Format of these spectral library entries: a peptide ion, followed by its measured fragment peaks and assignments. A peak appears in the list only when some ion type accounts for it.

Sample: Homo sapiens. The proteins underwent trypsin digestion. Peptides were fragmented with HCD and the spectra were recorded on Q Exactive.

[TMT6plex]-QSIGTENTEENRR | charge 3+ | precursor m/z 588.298
158.09;12 y1-NH3+
175.12;86 y1+
223.13;24 y3++
230.17;66 intact tag
287.66;14 y4++
330.23;21 a1+
358.23;45 b1+
417.27;14 a2+
428.24;19 b2-NH3+
445.26;100 b2+
459.72;27 y7++
530.35;15 a3+
557.28;32 y4-NH3+
558.35;42 b3+
582.30;24 precursor-H2O+++
615.37;51 b4+
686.32;19 y5-NH3+
688.42;13 a5+
698.40;15 b5-H2O+
716.41;37 b5+
787.37;22 y6-NH3+
804.39;71 y6+
845.46;27 b6+
901.41;15 y7-NH3+
1030.46;15 y8-NH3+
1188.52;17 y10-NH3+
Assignment confidence: 99%

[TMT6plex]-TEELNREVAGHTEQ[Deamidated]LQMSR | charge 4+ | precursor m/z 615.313
158.09;6 y1-NH3+
175.12;18 y1+
230.17;53 intact tag
231.10;5 int(TE)
262.15;11 y2+
393.19;13 y3+
460.26;6 b2+
489.26;10 b11+++
521.25;18 y4+
551.29;17 b7++
589.30;13 b3+
600.83;16 b8++
611.06;14 precursor-NH3++++
634.33;23 y5+
636.34;17 b9++
664.85;100 b10++
763.38;29 y6+
892.42;22 y7+
993.47;19 y8+
Assignment confidence: 98%

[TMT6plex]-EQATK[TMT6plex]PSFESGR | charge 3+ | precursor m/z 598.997
158.09;15 y1-NH3+
175.12;30 y1+
185.09;9 int(PS)
230.17;100 intact tag
319.17;33 y3+
331.22;18 a1+
359.21;29 b1+
487.27;27 b2+
508.81;50 b5++
610.34;12 y9-H2O++
659.36;9 b4+
718.89;13 y11++
738.91;21 b9++
779.37;44 y7+
Assignment confidence: 99%